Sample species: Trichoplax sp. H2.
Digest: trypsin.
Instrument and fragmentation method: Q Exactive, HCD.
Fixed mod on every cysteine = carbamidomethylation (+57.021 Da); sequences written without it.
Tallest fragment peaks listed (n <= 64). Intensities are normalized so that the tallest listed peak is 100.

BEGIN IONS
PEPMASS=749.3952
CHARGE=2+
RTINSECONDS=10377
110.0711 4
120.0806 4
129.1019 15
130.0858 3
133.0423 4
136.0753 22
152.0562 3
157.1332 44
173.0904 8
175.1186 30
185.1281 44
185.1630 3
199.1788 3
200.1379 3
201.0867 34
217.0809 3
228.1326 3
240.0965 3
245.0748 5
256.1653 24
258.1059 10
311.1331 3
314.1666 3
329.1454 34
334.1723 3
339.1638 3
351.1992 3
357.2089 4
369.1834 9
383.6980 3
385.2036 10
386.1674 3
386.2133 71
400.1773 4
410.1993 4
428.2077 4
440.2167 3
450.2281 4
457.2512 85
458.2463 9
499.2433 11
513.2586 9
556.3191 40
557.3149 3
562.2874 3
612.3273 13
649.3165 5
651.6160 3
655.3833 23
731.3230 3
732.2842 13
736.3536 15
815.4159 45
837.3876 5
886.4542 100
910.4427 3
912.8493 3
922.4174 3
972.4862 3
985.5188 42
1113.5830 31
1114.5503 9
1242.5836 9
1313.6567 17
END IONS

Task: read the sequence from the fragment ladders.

With m/z 749.3952 and charge 2+, the precursor has a neutral mass of 1496.776 Da.

y series, read from the C-terminus, beginning at water plus a proton (19.018):
y1 175.1186: +156.1008 = R
y3 386.2133: +211.0947 = a gap that fits N + P (order open)
y4 457.2512: +71.0379 = A
y5 556.3191: +99.0679 = V
y6 655.3833: +99.0642 = V
y7 815.4159: +160.0326 = C(+57.02)
y8 886.4542: +71.0383 = A
y9 985.5188: +99.0646 = V
y10 1113.5830: +128.0642 = Q
y12 1313.6567: +200.0737 = a gap that fits A + E (order open)
The whole peptide (MH+) lies 184.13 above the last y ion, matching a gap that fits A + L/I (order open)

Series: b; read from: N-terminus; start: a proton (1.007):
b2 185.1281: +184.1208 = a gap that fits A + L/I (order open)
b3 256.1653: +71.0372 = A
b4 385.2036: +129.0383 = E
b5 513.2586: +128.0550 = Q
b6 612.3273: +99.0687 = V

That gives [gap 184.1208]AEQVACVVA[gap 211.0947]R; these steps do not settle the rest.

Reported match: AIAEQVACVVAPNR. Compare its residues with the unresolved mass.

Gap 184.1208 -> AI (184.121)
Gap 211.0947 -> PN (211.096)
The peptide's calculated mass is 1496.777 Da.

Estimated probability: 99%
Ion assignments: 133.0423 is immonium C(cam); 157.1332 is a2; 173.0904 is int(AE-CO); 175.1186 is y1; 185.1281 is b2; 200.1379 is int(QV-CO); 201.0867 is int(AE); 228.1326 is int(QV); 240.0965 is int(EQ-H2O); 256.1653 is b3; 258.1059 is int(EQ); 311.1331 is int(AEQ-H2O); 329.1454 is int(AEQ); 369.1834 is y3-NH3; 385.2036 is b4; 386.2133 is y3; 440.2167 is y4-NH3; 457.2512 is y4; 513.2586 is b5; 556.3191 is y5; 612.3273 is b6; 655.3833 is y6; 815.4159 is y7; 886.4542 is y8; 985.5188 is y9; 1113.5830 is y10; 1313.6567 is y12